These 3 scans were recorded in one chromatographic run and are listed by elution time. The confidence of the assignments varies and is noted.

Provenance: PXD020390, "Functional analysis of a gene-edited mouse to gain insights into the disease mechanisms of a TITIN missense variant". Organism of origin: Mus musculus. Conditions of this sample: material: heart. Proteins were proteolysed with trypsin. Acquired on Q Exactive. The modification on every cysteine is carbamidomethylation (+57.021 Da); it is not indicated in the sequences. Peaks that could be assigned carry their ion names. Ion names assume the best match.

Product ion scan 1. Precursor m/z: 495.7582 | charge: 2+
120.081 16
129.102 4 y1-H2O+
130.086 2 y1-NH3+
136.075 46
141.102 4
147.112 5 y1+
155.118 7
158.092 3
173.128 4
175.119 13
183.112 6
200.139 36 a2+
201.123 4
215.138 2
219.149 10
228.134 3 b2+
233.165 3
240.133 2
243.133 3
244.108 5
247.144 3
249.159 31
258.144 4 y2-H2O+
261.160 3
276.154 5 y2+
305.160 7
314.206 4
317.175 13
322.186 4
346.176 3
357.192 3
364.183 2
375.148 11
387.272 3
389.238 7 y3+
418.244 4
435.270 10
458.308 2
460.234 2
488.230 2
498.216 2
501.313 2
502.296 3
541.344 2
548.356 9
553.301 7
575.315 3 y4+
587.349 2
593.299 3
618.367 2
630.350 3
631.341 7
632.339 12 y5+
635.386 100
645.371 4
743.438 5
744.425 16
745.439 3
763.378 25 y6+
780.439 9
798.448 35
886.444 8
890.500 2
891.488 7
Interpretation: NIMGWLEK
Conf.: 0.95
Mods: none
Matched intensity: 19%
Precursor neutral mass: 989.502 Da
Order not fixed by the main ion series: N1-I2

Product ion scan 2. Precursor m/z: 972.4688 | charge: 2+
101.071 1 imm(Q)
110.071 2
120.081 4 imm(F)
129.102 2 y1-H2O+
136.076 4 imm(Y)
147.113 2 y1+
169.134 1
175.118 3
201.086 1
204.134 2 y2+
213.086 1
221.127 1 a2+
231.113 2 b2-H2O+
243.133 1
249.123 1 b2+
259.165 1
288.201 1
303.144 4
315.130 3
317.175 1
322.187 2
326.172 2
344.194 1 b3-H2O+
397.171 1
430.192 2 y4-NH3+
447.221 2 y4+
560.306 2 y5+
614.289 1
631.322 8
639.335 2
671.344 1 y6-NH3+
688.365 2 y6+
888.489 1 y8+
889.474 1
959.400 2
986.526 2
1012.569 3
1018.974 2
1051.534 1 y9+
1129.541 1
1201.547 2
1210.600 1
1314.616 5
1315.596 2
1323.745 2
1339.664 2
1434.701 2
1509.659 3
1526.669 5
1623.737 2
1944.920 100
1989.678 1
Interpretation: FTIEN(+0.98)EGTYTVQIQDGK
Conf.: 0.60
Runners-up: FTIENEGTYTVQIQDGK isolated at M+1 (prob. 0.15)
Precursor neutral mass: 1942.923 Da

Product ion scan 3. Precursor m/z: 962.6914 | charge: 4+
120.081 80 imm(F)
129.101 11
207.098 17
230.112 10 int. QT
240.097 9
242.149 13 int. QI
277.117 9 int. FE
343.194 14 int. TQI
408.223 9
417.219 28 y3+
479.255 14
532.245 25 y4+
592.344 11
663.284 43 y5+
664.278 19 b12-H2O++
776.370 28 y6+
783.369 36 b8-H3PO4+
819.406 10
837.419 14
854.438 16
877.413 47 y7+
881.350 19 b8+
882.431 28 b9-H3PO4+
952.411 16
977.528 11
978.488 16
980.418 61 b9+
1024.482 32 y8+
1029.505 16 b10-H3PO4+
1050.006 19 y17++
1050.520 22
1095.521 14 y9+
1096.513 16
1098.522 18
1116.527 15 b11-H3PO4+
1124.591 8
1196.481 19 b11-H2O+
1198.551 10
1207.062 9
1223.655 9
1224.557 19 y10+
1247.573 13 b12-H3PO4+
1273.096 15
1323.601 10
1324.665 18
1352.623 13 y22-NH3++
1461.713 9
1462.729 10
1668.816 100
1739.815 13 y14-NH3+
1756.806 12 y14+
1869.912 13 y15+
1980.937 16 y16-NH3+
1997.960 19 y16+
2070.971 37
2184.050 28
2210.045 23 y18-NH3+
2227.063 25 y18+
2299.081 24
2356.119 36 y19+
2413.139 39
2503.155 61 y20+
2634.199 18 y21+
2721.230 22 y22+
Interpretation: RIEGGS(+79.97)SNVFSMFEQTQIQEFKEAFTIMDQNR
Conf.: 0.65
Runners-up: RIEGGSS(+79.97)NVFSMFEQTQIQEFKEAFTIMDQNR (prob. 0.30)
Precursor neutral mass: 3846.736 Da